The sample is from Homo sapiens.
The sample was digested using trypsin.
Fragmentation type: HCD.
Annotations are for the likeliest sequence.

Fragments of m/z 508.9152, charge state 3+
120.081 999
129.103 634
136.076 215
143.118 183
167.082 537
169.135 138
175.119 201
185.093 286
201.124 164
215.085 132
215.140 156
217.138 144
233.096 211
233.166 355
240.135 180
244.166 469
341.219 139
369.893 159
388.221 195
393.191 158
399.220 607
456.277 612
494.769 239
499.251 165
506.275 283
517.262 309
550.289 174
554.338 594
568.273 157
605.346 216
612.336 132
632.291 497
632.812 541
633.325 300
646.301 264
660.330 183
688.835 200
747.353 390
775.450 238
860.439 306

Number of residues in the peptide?
Length: 13 residues.

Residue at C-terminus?
Lysine (K).

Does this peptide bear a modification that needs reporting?
No, there is none to report.

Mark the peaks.
244.17 -> y2 +PK, 388.22 -> y4 +GS, 517.26 -> y5 +E, 646.30 -> y6 +E, 747.35 -> y7 +T, 860.44 -> y8 +L, 494.77 -> y9++ +K, 129.10 -> y1-H2O, 499.25 -> y5-H2O, 550.29 -> y10-H2O++, 233.10 -> a2, 120.08 -> immonium F

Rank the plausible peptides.
EMFEKLTEEGSPK
Conf.: 99%